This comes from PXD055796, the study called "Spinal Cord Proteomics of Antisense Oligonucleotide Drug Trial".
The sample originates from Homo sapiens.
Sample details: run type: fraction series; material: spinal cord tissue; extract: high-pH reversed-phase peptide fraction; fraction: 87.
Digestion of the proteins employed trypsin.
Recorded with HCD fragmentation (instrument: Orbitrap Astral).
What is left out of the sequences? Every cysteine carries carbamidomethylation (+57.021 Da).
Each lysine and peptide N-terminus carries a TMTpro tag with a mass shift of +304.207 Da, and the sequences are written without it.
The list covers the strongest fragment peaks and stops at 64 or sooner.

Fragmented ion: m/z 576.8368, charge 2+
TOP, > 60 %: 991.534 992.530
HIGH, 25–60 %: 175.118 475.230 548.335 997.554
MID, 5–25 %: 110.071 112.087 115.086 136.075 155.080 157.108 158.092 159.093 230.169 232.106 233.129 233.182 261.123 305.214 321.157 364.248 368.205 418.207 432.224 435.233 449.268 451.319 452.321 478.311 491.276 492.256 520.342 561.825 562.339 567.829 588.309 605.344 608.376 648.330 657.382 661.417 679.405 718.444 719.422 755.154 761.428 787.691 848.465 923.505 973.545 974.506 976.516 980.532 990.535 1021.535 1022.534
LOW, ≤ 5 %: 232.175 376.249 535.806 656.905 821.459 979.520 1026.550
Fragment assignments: 175.118: y1, 435.233: y3, 492.256: y4, 605.344: y5, 761.428: y7, 449.268: b2, 548.335: b3, 661.417: b4, 718.444: b5, 157.108: y1-H2O, 158.092: y1-NH3, 321.157: y2-NH3, 418.207: y3-NH3, 475.230: y4-NH3, 588.309: y5-NH3, 364.248: a1, 520.342: a3, 567.829: parent-H2O++, 112.087: immonium R-NH3, 136.075: immonium Y, 305.214: intact tag
Top candidate: SGVIGPYR, probability 99%
Modifications: only the fixed ones
Mass error: -2.9 ppm
Bond coverage: 6 of 7
Protein match: Laminin subunit beta-1 (LAMB1, P07942)
Measured neutral mass: 1151.659 Da
Specificity: one end was not made by the enzyme